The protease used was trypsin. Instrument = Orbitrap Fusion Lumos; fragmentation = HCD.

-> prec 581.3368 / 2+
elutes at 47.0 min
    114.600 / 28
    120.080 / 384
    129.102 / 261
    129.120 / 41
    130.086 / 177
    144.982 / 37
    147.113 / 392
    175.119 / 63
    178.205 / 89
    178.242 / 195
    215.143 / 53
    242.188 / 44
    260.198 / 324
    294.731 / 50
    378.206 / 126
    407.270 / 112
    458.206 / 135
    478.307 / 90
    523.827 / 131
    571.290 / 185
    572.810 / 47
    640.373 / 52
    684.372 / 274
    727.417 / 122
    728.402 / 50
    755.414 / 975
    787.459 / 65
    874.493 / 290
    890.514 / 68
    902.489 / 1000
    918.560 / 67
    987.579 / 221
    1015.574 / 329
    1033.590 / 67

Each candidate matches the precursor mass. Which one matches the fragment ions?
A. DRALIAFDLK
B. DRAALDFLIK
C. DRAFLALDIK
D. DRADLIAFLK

Answer: D

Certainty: very strong
Fragment matches: 147.113 is y1; 260.198 is y2; 407.270 is y3; 478.307 is y4; 523.827 is y9 2+; 458.206 is b4; 571.290 is b5; 684.372 is b6; 755.414 is b7; 378.206 is b7 2+; 902.489 is b8; 1015.574 is b9; 130.086 is y1-NH3; 242.188 is y2-H2O; 727.417 is a7; 874.493 is a8; 987.579 is a9; 120.080 is Imm-F